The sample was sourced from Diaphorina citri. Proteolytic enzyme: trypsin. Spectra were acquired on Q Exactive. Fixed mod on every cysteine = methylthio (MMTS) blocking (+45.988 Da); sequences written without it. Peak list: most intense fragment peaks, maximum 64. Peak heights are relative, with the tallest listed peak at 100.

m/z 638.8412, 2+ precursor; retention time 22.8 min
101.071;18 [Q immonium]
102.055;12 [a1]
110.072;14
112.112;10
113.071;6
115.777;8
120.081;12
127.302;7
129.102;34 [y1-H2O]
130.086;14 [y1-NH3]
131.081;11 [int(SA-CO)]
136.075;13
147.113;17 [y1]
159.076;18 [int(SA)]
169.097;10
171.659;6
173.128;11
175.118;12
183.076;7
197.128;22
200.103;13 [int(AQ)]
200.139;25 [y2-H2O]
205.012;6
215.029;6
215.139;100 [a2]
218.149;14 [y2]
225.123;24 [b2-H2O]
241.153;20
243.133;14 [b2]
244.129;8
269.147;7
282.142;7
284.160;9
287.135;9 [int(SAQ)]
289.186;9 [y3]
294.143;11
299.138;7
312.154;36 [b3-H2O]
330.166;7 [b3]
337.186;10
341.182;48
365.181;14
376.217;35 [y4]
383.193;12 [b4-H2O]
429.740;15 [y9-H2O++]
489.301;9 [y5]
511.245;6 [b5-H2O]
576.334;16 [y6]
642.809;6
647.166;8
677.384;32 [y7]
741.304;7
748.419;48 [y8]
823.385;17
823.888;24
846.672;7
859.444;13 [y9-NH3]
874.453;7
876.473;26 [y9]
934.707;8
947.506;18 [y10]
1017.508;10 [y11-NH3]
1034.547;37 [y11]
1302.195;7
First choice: ELSAQATSISAAK (99%)
Molecular formula: C53H93N15O21 | Backbone bonds with an ion: 11 of 12 | Protein: Myosin heavy chain, muscle-like (LOC103512418, A0A3Q0IZQ4) | Neutral mass: 1275.668 Da | Peptide ends: one end was not made by the enzyme